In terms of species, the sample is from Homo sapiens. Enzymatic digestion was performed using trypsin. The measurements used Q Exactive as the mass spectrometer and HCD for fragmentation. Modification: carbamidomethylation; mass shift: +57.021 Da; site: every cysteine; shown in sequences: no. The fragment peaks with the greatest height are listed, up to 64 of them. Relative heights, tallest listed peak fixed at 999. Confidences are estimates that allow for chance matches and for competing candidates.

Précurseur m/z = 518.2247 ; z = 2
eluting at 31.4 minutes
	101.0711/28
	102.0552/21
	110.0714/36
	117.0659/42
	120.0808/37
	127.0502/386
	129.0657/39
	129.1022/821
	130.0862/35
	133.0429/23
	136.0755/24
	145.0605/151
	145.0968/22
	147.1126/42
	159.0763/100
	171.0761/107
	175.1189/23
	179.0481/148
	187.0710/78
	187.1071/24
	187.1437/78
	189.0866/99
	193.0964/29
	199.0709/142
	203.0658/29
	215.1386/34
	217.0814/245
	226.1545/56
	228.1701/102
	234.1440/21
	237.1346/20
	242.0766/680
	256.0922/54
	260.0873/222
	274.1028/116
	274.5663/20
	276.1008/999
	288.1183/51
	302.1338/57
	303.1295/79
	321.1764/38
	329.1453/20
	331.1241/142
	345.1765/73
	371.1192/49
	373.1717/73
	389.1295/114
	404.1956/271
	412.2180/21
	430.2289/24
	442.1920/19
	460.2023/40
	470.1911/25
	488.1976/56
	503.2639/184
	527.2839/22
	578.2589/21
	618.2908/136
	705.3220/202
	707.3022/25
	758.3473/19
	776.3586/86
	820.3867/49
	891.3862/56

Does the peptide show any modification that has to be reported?
Yes, carbamylation on the N-terminus.

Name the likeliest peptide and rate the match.
(+43.01)-TDASDVKPC (confidence 90%)

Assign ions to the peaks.
y2 at 276.1008, b2-H2O at 242.0766, y3 at 404.1956, b2 at 260.0873, y6 at 705.3220, y4 at 503.2639, b1 at 145.0605, y1 at 179.0481, b3 at 331.1241, y5 at 618.2908, internal-DAS at 274.1028, internal-DASD at 389.1295, internal-VK at 228.1701, internal-AS at 159.0763, y7 at 776.3586, a3 at 303.1295, internal-DA at 187.0710, internal-ASDV at 373.1717, internal-SDV at 302.1338, internal-KP at 226.1545, y8 at 891.3862, internal-DAS-H2O at 256.0922, a1 at 117.0659, internal-SD at 203.0658, internal-SDVK at 430.2289, immonium C(cam) at 133.0429, y7-H2O at 758.3473

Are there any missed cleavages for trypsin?
Count: 0.

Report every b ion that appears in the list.
b1, b2 and b3.

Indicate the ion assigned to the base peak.
At m/z 276.1008 the ion is y2, which denotes the last 2 residues (PC), charge 1+.